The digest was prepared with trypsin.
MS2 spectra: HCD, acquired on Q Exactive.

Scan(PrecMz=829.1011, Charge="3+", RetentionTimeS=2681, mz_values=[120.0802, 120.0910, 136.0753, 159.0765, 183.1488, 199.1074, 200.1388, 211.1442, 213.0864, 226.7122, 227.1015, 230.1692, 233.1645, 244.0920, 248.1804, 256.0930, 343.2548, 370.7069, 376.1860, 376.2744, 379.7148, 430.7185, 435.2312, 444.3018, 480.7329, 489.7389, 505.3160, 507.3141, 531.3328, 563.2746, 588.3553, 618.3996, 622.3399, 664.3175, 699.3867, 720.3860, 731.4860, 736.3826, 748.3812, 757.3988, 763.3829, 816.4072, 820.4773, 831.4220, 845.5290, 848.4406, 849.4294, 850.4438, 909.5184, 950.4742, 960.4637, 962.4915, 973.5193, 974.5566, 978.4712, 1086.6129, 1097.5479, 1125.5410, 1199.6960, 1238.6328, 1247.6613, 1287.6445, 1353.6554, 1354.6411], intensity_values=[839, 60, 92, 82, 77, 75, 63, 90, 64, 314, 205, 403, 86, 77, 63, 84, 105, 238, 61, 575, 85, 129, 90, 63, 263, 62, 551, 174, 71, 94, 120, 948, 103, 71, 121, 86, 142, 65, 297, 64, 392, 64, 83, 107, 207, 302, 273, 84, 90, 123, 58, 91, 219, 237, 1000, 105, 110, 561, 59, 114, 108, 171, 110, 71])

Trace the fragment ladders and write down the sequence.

The precursor ion (m/z 829.1011, charge 3+) has a neutral mass of 2484.281 Da.

Start at 19.018 (water plus a proton) and follow the y series from the C-terminus:
y1 376.2744: +357.2566 = K(+229.16)
y2 505.3160: +129.0416 = E
y3 618.3996: +113.0836 = L/I
y4 731.4860: +113.0864 = L/I
y5 845.5290: +114.0430 = N
y6 974.5566: +129.0276 = E
y 1247.6613: +273.1047 = a gap (could be C(+57.02) + L/I, or S + W, in either order)
Gap between the last y ion and the whole peptide (MH+): 1237.63 = a gap, left open

Beginning at a proton (1.007), read the b ions from the N-terminus:
b1 343.2548: +342.2475 = L/I with the terminal +229.16
b2 444.3018: +101.0470 = T
b3 531.3328: +87.0310 = S
b4 588.3553: +57.0225 = G
b5 748.3812: +160.0259 = C(+57.02)
b6 849.4294: +101.0482 = T
b7 978.4712: +129.0418 = E
b8 1125.5410: +147.0698 = F
b9 1238.6328: +113.0918 = L/I
b10 1353.6554: +115.0226 = D

Across the two ladders, b 1353.6554 to the complement of y 974.5566: 158.08 = a gap (could be A + S, or G + T, in either order)

That gives [TMT6plex]-LTSGC[Carbamidomethyl]TEFLD[158.08 Da]ENLLEK[TMT6plex]; these steps do not settle the rest. Mass does not tell L from I, so L stands for either.

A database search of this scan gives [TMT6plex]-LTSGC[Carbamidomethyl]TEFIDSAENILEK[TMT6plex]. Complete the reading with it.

158.08 Da is SA, whose residues add up to 158.069.
The whole peptide comes to 2484.282 Da, against 2484.281 measured.

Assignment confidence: 0.99
Peak identities:
120.0802	F immonium
159.0765	int SA
230.1692	cleaved tag
244.0920	int EN
343.2548	b_1
376.1860	int FID
376.2744	y_1
444.3018	b_2
505.3160	y_2
531.3328	b_3
588.3553	b_4
618.3996	y_3
720.3860	a_5
731.4860	y_4
748.3812	b_5
831.4220	b_6-H2O
845.5290	y_5
849.4294	b_6
850.4438	b_6 iso1
950.4742	a_7
960.4637	b_7-H2O
974.5566	y_6
978.4712	b_7
1097.5479	a_8
1125.5410	b_8
1238.6328	b_9
1247.6613	y_9
1353.6554	b_10
1354.6411	b_10 iso1